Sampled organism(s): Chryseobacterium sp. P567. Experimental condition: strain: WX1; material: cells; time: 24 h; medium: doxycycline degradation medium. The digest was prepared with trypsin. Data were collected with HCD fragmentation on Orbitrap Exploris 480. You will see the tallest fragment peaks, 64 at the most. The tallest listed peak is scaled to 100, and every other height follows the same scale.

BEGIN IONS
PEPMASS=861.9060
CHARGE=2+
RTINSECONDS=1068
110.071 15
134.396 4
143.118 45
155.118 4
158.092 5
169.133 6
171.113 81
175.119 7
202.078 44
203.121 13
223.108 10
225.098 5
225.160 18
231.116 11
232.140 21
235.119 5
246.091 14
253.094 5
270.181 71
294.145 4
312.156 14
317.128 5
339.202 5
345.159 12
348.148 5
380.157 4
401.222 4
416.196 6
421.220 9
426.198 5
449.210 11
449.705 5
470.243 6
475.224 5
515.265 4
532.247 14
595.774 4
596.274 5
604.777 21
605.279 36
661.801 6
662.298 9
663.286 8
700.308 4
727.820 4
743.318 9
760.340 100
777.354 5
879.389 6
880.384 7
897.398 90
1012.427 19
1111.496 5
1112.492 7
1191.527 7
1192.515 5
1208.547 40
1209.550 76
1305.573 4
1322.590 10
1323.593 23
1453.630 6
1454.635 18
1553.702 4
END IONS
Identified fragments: 110.071 = Imm-H, 143.118 = a2, 158.092 = y1-NH3, 171.113 = b2, 175.119 = y1, 203.121 = internal VM-CO, 225.098 = internal DH-CO, 231.116 = internal VM, 232.140 = y2, 235.119 = internal HP, 246.091 = internal MN, 253.094 = internal DH, 270.181 = b3, 312.156 = internal PVD, 345.159 = internal VMN, 401.222 = b4, 426.198 = internal NPVD, 475.224 = y5, 515.265 = b5, 532.247 = y6, 595.774 = y12-H2O^2, 596.274 = y12-H2O^2 13C, 604.777 = y12^2, 661.801 = y13^2, 662.298 = y13^2 13C, 663.286 = y7, 743.318 = y8-NH3, 760.340 = y8, 879.389 = y9-H2O, 897.398 = y9, 1012.427 = y10, 1111.496 = y11, 1112.492 = y11 13C, 1191.527 = y12-NH3, 1208.547 = y12, 1305.573 = y13-NH3, 1322.590 = y13, 1453.630 = y14
Ranked matches:
1. AVVMNPVDHPMGGGEGR | firm
Mods: none
Formula: C71H115N23O23S2
Theoretical neutral mass: 1721.7978 Da
Precursor error: -0.2 ppm
Intensity explained: 69%
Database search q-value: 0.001
Residues whose order the peaks leave open: A1-V2, G13-E15